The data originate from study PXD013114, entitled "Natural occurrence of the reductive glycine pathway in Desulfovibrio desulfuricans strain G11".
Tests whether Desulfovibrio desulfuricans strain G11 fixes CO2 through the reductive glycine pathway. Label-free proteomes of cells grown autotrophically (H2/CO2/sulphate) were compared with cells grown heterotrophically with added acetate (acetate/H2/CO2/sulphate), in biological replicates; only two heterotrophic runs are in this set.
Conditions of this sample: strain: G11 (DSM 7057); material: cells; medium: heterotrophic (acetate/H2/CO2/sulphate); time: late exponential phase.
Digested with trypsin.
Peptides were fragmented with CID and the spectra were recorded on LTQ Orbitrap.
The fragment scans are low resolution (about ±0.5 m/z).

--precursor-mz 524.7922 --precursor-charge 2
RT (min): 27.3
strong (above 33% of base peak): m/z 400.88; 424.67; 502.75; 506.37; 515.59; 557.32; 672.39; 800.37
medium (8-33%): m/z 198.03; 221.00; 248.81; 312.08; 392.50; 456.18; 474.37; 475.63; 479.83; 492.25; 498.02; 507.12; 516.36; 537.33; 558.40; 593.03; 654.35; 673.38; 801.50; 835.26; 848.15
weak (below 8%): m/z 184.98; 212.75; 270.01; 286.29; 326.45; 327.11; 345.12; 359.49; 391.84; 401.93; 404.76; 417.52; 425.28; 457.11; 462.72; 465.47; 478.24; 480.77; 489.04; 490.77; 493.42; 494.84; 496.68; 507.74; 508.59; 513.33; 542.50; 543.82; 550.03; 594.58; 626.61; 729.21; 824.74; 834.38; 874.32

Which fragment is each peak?
- y7 2+, 400.88
- y6, 672.39
- y5, 557.32
- y7, 800.37
- p-H2O 2+, 515.59
- y4, 456.18
- y6 isotope, 673.38
- b4, 492.25
- y8 2+, 474.37
- a2, 221.00
- y7 isotope, 801.50
- y5 isotope, 558.40
- y6-H2O, 654.35
- b4 isotope, 493.42
- y4 isotope, 457.11

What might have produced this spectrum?
1) TFKDTPAIR (0.99)

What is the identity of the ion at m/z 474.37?
Assignment for m/z 474.37: y8 2+, i.e. the last 8 residues (FKDTPAIR), charge 2+.

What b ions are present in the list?
b4.

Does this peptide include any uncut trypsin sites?
1, on the C-terminal side of K3.

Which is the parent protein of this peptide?
50S ribosomal protein L30 (rpmD, A0ABQ0E9N0), residues 36 to 44.